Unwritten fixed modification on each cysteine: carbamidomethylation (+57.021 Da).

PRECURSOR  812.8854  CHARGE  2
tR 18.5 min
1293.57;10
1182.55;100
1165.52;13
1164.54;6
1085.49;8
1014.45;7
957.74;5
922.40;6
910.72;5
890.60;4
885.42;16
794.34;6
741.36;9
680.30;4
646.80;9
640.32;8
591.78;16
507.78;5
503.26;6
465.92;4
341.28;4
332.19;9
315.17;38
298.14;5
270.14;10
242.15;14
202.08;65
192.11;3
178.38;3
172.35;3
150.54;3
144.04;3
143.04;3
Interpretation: SNLQPAEGSTHNQNK
Probability: 99%
PTMs: none | Theoretical neutral mass: 1623.7601 Da | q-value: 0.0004 | Taxon: Flavobacterium johnsoniae | Cleavage: one end was not made by the enzyme | Residues the ladder does not order: S1-N2, G8-S9, N12-K15
Fragment assignments: 503.26 y4, 640.32 y5, 741.36 y6, 885.42 y8, 1014.45 y9, 1085.49 y10, 1182.55 y11, 591.78 y11(2+), 202.08 b2, 315.17 b3, 1164.54 y11-H2O, 1165.52 y11-NH3, 1293.57 y12-NH3, 646.80 y12-H2O(2+), 298.14 b3-NH3, 242.15 internal-LQ

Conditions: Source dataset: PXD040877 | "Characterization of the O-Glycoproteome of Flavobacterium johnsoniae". The origin of the sample is Flavobacterium johnsoniae UW101. Conditions of this sample: strain: UW101; extract: SDS-PAGE gel bands, trypsin digest. For digestion, trypsin was used. The mass spectrometer was Orbitrap Fusion Lumos.